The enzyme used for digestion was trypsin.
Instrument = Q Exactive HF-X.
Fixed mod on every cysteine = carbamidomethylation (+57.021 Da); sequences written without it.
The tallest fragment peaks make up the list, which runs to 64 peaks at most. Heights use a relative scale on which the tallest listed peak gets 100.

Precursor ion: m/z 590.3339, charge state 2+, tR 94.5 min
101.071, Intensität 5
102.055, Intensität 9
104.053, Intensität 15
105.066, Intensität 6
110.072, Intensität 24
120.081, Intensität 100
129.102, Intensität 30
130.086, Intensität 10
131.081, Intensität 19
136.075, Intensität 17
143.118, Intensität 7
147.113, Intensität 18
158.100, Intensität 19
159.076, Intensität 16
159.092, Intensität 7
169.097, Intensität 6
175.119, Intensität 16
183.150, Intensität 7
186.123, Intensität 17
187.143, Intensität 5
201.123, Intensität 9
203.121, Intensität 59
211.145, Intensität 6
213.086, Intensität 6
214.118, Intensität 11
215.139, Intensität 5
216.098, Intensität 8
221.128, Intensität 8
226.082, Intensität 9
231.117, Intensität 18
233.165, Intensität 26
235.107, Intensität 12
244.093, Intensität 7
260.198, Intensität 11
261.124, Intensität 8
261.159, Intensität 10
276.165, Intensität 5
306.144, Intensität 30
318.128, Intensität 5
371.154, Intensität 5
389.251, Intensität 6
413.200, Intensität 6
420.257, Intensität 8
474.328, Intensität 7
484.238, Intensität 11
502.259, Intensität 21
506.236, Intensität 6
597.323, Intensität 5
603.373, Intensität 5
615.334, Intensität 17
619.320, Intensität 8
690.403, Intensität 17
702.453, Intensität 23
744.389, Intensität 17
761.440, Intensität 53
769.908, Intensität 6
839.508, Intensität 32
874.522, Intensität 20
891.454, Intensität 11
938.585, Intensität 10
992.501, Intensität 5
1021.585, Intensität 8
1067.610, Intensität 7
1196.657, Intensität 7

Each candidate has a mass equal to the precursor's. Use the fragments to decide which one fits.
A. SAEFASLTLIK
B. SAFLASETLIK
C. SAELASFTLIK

Final answer: B, SAFLASETLIK. Matched b and y fragment ions: 5 for A, 10 for B and 5 for C.

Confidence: 0.99
Annotated peaks:
ion	m/z
y(1)	147.113
y(2)	260.198
y(4)	474.328
y(5)	603.373
y(6)	690.403
y(7)	761.440
y(8)	874.522
y(9)	1021.585
b(2)	159.076
b(3)	306.144
y(1)-H2O	129.102
y(1)-NH3	130.086
a(2)	131.081
int. SET	318.128
imm. E	102.055
imm. F	120.081